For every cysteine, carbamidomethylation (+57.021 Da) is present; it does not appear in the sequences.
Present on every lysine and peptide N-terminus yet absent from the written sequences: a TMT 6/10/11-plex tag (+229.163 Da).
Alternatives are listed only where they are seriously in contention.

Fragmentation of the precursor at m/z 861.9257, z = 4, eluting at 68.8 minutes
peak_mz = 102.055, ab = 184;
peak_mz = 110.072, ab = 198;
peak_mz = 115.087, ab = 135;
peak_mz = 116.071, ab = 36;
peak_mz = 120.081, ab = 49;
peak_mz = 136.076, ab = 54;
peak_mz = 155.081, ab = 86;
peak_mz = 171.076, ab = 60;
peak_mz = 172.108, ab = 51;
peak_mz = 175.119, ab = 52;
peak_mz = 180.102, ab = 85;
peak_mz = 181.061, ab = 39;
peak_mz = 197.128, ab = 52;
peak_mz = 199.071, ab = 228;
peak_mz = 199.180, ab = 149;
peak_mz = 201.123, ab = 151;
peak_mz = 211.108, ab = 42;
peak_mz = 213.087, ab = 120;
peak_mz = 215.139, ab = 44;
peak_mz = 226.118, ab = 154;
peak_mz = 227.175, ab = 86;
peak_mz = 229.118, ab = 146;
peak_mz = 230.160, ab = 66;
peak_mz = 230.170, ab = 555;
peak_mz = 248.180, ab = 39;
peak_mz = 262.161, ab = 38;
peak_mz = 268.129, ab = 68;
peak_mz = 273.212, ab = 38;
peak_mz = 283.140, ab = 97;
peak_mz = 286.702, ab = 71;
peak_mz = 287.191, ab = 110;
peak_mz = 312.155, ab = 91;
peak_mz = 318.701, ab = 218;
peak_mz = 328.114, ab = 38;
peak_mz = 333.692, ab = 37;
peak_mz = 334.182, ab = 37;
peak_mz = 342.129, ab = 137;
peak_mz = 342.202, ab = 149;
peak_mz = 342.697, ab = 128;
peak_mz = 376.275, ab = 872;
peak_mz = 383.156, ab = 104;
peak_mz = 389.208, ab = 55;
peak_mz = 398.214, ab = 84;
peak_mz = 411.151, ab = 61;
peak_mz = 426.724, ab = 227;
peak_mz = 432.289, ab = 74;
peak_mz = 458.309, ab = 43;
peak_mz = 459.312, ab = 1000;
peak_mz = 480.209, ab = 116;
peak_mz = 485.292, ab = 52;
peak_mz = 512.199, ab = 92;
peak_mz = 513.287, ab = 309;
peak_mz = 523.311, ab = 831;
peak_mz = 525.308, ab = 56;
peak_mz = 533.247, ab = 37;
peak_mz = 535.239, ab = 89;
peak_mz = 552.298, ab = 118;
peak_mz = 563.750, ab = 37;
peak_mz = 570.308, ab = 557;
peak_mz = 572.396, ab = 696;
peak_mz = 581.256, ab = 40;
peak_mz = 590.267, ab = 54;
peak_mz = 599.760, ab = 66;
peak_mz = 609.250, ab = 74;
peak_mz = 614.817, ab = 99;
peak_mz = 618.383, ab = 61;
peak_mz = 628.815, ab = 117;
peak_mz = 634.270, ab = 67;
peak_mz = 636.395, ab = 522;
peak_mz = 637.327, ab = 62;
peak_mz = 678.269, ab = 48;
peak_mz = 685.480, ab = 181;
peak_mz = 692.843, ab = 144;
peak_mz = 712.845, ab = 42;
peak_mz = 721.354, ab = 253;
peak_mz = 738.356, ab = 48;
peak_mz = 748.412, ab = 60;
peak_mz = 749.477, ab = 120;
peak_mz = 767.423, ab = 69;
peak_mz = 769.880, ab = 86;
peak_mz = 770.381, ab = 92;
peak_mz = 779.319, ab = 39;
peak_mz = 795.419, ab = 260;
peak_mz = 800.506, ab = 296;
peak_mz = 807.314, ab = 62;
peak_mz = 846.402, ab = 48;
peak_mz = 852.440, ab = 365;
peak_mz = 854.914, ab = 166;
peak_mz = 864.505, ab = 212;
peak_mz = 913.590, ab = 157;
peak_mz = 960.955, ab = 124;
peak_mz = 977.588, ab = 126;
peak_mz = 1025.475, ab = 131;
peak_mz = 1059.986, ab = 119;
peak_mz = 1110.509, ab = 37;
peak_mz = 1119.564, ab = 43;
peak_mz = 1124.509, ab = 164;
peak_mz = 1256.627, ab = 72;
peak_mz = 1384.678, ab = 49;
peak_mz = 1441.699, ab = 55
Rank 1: no peptide assigned

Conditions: Sample organism: Homo sapiens. Sample conditions: run type: fraction series; material: corneal stroma tissue (surgical lenticule); clinical group: myopia; tmt channels: low myopia (3 pools) and high myopia (3 pools); fraction: fraction 5. Enzyme used for proteolysis: trypsin. Spectra were acquired by HCD fragmentation; the instrument was Q Exactive.